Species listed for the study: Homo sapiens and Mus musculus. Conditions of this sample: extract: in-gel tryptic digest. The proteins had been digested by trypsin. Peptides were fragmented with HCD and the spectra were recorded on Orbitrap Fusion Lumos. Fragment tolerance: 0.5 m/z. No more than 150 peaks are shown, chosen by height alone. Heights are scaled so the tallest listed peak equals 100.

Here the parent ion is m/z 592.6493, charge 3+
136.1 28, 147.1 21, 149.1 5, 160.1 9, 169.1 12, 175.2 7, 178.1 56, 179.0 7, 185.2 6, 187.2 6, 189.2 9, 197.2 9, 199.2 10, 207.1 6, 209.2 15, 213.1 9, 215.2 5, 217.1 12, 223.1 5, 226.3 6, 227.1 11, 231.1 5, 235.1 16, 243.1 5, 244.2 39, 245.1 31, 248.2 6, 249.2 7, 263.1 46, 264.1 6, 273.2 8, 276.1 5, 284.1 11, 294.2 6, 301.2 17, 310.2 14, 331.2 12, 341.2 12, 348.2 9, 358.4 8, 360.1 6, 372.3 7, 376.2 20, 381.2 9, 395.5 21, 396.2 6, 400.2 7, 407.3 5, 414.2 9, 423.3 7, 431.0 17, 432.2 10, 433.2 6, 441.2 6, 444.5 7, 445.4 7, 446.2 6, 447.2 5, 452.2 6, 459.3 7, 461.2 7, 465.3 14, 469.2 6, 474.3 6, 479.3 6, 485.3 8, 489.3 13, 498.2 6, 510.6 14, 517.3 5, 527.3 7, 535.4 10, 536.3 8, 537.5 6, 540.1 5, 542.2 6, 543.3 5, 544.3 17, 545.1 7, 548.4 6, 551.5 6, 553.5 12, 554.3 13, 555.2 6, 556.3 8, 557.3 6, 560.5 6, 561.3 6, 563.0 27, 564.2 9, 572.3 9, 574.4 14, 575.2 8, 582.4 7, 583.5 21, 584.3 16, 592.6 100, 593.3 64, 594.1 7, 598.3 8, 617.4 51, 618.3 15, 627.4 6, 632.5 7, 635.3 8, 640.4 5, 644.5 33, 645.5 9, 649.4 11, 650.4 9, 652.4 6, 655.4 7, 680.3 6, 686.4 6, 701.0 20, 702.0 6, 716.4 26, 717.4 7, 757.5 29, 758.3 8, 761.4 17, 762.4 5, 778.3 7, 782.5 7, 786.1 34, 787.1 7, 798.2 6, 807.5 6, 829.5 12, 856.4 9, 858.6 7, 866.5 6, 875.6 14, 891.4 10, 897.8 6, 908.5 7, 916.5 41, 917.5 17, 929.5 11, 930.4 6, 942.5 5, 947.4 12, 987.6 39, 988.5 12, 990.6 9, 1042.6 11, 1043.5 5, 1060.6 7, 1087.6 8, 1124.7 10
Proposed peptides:
* (ac)-YGLIYHASLVGQTSPK: 0.80
* another sequence or form: 0.20
Observed mass: 1774.926 Da
Explained peaks: immonium Y = 136.1 | y1 = 147.1 | a1 = 178.1 | y2-NH3 = 227.1 | a2 = 235.1 | y2 = 244.2 | b2 = 263.1 | y3 = 331.2 | a3 = 348.2 | b3 = 376.2 | b6++ = 395.5 | y4-H2O = 414.2 | b7++ = 431.0 | b8++ = 474.3 | b4 = 489.3 | y11++ = 563.0 | y6 = 617.4 | y6 13C = 618.3 | y12++ = 644.5 | b5 = 652.4 | y13++ = 701.0 | y7 = 716.4 | y7 13C = 717.4 | y14++ = 757.5 | y15++ = 786.1 | y8 = 829.5 | y9 = 916.5 | y9 13C = 917.5 | b8 = 947.4 | y10 = 987.6 | y10 13C = 988.5 | b9 = 1060.6 | y11 = 1124.7